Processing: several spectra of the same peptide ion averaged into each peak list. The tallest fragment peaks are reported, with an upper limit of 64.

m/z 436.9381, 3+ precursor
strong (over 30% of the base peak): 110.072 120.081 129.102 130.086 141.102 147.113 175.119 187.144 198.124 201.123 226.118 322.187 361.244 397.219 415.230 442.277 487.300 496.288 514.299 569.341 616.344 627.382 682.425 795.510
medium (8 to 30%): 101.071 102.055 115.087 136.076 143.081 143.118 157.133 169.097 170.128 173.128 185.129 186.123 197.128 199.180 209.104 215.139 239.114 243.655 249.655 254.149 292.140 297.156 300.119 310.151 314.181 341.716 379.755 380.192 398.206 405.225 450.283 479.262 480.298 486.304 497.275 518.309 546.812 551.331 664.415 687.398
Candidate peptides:
1) [+57.0215]-GKATVILAHTIK - 0.98
Formula: C59H105N17O16
Backbone bonds with an ion: 8 of 11
Organism: Escherichia coli
Fragment matches: 682.425 is y6; 129.102 is y1-H2O; 569.341 is y5; 514.299 is b5; 226.118 is b2-NH3; 147.113 is y1; 110.072 is imm. H; 187.144 is internal TI-CO; 130.086 is y1-NH3; 627.382 is b6; 415.230 is b4; 361.244 is y3; 496.288 is b5-H2O; 397.219 is b4-H2O; 201.123 is internal TV; 795.510 is y7; 322.187 is internal LAH; 239.114 is internal HT; 310.151 is internal AHT; 497.275 is b5-NH3; 215.139 is internal TI; 486.304 is a5; 209.104 is internal AH; 314.181 is b3; 341.716 is y6^2+; 249.655 is y4^2+; 157.133 is internal LA-CO; 480.298 is y4-H2O; 173.128 is internal TV-CO; 185.129 is internal LA; 297.156 is b3-NH3; 551.331 is y5-H2O; 197.128 is internal TI-H2O; 398.206 is b4-NH3; 664.415 is y6-H2O; 292.140 is internal AHT-H2O

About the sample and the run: The sample under study is from Escherichia coli. Dissociation method: HCD.